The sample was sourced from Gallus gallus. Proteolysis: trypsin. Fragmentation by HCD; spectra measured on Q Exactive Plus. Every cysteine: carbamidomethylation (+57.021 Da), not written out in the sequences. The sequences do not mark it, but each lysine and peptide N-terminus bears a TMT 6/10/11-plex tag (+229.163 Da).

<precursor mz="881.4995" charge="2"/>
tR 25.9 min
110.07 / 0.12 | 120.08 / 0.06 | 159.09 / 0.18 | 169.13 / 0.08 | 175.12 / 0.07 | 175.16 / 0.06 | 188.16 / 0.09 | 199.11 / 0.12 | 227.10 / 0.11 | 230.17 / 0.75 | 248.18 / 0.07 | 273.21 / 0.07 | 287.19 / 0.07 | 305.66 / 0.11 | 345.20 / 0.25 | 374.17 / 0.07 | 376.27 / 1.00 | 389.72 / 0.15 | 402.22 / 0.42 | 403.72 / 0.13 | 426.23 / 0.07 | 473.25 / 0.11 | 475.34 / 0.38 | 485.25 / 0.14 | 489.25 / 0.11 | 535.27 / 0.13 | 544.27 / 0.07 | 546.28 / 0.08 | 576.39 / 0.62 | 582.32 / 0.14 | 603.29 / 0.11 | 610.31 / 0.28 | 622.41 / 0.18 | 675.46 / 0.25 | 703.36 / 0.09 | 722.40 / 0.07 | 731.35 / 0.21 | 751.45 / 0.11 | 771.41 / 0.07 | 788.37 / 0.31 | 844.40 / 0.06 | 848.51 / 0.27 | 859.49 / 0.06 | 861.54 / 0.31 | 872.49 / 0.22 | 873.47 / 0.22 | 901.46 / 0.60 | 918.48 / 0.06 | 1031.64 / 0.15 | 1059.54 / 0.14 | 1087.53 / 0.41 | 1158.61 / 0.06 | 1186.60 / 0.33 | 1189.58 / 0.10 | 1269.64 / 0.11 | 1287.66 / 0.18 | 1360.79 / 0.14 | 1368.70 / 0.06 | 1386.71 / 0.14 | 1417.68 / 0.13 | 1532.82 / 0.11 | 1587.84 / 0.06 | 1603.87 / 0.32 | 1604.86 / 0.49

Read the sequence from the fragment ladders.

The precursor appears at m/z 881.4995 with charge 2+; its neutral mass is 1760.984 Da.

y ions, from the C-terminus, starting at water plus a proton (19.018):
y1 376.27: +357.25 = K(+229.16)
y2 475.34: +99.07 = V
y3 576.39: +101.05 = T
y4 675.46: +99.07 = V
y5 861.54: +186.08 = W
y7 1031.64: +170.10 = a gap, perhaps A + V, or G + L/I
y 1360.79: +329.15 = a stretch of undetermined residues
Between the last y ion and the whole peptide (MH+): 401.20 = a gap, perhaps D + G, after taking off the terminal +229.16

b series (read from the N-terminus; start 1.007, a proton):
b1 287.19: +286.18 = G with the terminal +229.16
b2 402.22: +115.03 = D
b3 489.25: +87.03 = S
b4 546.28: +57.03 = G
b5 603.29: +57.01 = G
b6 731.35: +128.06 = Q
b7 788.37: +57.02 = G
b8 901.46: +113.09 = L/I
b9 1087.53: +186.07 = W
b10 1186.60: +99.07 = V
b11 1287.66: +101.06 = T
Gap from the last b ion to MH+ - H2O: 456.32 = a gap, perhaps K(+229.16) + V

The peptide in the match is GDSGGQGLWVTVK, at 1760.983 Da by calculation. The masses do not tell L from I, so that choice is not read from the ladders.

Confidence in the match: 0.99
Matched peaks: 376.27 (y1), 475.34 (y2), 576.39 (y3), 675.46 (y4), 861.54 (y5), 1031.64 (y7), 1360.79 (y11), 287.19 (b1), 402.22 (b2), 489.25 (b3), 546.28 (b4), 603.29 (b5), 731.35 (b6), 788.37 (b7), 901.46 (b8), 1087.53 (b9), 1186.60 (b10), 1287.66 (b11), 1386.71 (b12), 1269.64 (b11-H2O), 1368.70 (b12-H2O), 703.36 (a6), 873.47 (a8), 1059.54 (a9), 1158.61 (a10), 872.49 (prec-H2O^2), 159.09 (imm(W)), 230.17 (whole tag)